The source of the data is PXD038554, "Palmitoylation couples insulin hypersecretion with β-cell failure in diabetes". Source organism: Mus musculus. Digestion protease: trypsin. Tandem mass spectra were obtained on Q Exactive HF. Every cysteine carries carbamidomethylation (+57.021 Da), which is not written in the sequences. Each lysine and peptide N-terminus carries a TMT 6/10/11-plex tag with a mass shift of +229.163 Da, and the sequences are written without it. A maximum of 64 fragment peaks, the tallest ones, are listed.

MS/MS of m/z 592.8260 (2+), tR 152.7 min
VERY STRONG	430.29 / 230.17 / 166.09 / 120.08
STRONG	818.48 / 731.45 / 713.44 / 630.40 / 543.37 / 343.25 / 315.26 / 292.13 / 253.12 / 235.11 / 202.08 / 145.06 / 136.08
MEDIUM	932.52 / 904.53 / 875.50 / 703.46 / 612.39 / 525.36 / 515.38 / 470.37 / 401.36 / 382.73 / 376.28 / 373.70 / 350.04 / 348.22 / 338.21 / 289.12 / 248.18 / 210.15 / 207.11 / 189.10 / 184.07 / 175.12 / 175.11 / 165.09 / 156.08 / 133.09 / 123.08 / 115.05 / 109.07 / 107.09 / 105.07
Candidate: ISISTSGGSF - 0.99
Mods: only the fixed ones | Molecular formula: C49[13C]4H86N11[15N]O18 | Calculated mass: 1183.6288 Da | Precursor mass error: +7.3 ppm | Cleavages seen: 9 of 9 | Observed mass: 1183.637 Da
Peak assignments: y1+ 166.09 | y2+ 253.12 | b1+ 343.25 | b2+ 430.29 | b3+ 543.37 | b4+ 630.40 | b5+ 731.45 | b6+ 818.48 | b7+ 875.50 | b8+ 932.52 | y2-H2O+ 235.11 | y3-H2O+ 292.13 | b3-H2O+ 525.36 | b4-H2O+ 612.39 | b5-H2O+ 713.44 | a1+ 315.26 | a3+ 515.38 | a5+ 703.46 | a8+ 904.53 | int. GG 115.05 | int. SG 145.06 | int. SGG-H2O 184.07 | int. SGG 202.08 | int. SGGS 289.12 | imm F 120.08 | tag ion 230.17